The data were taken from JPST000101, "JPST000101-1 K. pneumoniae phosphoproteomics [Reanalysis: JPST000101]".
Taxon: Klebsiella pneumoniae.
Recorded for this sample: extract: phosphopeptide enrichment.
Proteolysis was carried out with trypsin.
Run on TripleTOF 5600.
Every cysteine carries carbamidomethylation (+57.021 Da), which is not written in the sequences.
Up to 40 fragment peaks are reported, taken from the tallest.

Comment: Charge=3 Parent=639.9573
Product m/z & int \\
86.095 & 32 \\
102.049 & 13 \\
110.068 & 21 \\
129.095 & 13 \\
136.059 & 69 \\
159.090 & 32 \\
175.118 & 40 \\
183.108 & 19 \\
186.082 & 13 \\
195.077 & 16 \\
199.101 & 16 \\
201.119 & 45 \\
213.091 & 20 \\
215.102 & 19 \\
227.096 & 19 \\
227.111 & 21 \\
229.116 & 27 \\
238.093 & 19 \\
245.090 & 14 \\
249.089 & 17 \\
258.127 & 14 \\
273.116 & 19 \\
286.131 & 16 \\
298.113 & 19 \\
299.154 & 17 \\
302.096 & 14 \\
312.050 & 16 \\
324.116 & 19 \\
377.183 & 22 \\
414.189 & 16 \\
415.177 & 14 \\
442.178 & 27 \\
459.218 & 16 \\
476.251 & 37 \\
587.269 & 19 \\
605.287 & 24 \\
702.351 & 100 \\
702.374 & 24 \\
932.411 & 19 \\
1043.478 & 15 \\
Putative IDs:
  EGSWQAVDIDDPEVSDR | 90%
Formula: C80H120N22O33
Precursor mass error: +5.9 ppm
Backbone bonds with an ion: 6 of 16
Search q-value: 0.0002
Species: Klebsiella pneumoniae
Observed mass: 1916.850 Da
Stretches of unproven order: E1-I9, S15-D16
Annotated peaks: 86.095 (immonium L/I); 159.090 (immonium W); 175.118 (y1); 213.091 (internal DP); 273.116 (y2-NH3); 377.183 (y3); 442.178 (b4-H2O); 459.218 (y4-NH3); 476.251 (y4); 605.287 (y5); 702.351 (y6); 932.411 (y8)